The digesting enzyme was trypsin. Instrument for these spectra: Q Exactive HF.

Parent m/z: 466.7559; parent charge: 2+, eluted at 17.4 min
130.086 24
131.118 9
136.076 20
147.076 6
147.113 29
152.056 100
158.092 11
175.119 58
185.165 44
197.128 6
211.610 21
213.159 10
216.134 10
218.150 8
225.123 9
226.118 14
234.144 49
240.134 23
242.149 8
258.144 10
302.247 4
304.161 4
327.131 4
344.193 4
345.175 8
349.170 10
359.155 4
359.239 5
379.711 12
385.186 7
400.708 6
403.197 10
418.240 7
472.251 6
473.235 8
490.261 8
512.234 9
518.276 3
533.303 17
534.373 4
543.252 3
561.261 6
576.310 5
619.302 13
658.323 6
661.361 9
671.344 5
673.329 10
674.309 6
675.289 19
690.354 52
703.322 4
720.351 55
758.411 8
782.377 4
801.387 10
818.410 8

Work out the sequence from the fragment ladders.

The precursor is at m/z 466.7559, its charge is 2+, and its neutral mass is 931.497 Da.

Reading from the C-terminal end, the y series starts at water plus a proton (19.018):
y1 147.113: +128.095 = K
y2 234.144: +87.031 = S
y4 490.261: +256.117 = a gap consistent with Q + Q
y5 619.302: +129.041 = E
y6 720.351: +101.049 = T
Delta mass, final y ion to intact peptide (MH+): 212.15 = a gap consistent with L/I + V

So far the sequence reads [212.15 Da]TE[256.117 Da]SK, with masses in place of the unread parts.

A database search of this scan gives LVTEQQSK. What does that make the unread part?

212.15 = LV (calculated 212.152)
256.117 = QQ (calculated 256.117)
Whole peptide: calculated 931.497 Da, measured 931.497.

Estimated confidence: 99%
Annotation:
y1-NH3	130.086
y1	147.113
a2	185.165
b2	213.159
y2-H2O	216.134
y2	234.144
y3-H2O	344.193
y3-NH3	345.175
internal-TEQ	359.155
y4-H2O	472.251
y4-NH3	473.235
y4	490.261
y5	619.302
y6-NH3	703.322
y6	720.351